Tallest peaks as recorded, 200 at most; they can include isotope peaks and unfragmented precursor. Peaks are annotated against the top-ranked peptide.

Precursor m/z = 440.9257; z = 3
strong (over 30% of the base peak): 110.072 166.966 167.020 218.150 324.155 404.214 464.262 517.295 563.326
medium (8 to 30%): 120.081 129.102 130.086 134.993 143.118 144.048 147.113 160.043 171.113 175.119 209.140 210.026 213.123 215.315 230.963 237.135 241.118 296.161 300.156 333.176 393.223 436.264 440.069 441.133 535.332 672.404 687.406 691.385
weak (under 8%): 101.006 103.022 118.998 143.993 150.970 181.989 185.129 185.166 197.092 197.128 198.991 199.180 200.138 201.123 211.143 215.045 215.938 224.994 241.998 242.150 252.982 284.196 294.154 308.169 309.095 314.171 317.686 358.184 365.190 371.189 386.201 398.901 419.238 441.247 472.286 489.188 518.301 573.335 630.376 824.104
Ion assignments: 147.11 = y(1), 218.15 = y(2), 333.18 = y(3), 404.21 = y(4), 517.30 = y(5), 630.38 = y(6), 687.41 = y(7), 237.14 = b(2), 294.15 = b(3), 393.22 = b(4), 464.26 = b(5), 563.33 = b(6), 317.69 = b(7)(2+), 691.39 = b(8), 129.10 = y(1)-H2O, 130.09 = y(1)-NH3, 200.14 = y(2)-H2O, 201.12 = y(2)-NH3, 386.20 = y(4)-H2O, 209.14 = a(2), 436.26 = a(5), 535.33 = a(6), 143.12 = internal VA-CO, 171.11 = internal VA, 185.13 = internal LA, 242.15 = internal AVA, 284.20 = internal GLL, 300.16 = internal LAD, 371.19 = internal LADA, 110.07 = H immonium, 518.30 = y(5) M+1
Putative peptide: HVGVAVAGLLADAK (prob. 0.99)
PTMs: none; Molecular formula: C59H101N17O17; Calculated mass: 1319.7561 Da; Mass error: -0.7 ppm; Share of listed intensity explained: 50%; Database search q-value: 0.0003; From protein: Proteasome subunit alpha type (8053959, B7PNN1); Residues: 73-86; Protein's organism: Ixodes scapularis; Measured neutral mass: 1319.755 Da

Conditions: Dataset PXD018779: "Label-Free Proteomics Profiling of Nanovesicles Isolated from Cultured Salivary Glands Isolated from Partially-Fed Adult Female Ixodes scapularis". Source organism: Ixodes scapularis. Recorded for this sample: material: salivary gland extracellular vesicles; time: partially fed adult female, 24 hours ex vivo culture; medium: L15C300 vesicle-free medium; extract: sucrose gradient vesicle fraction. The peptides result from digestion with trypsin. Acquisition instrument: Q Exactive HF.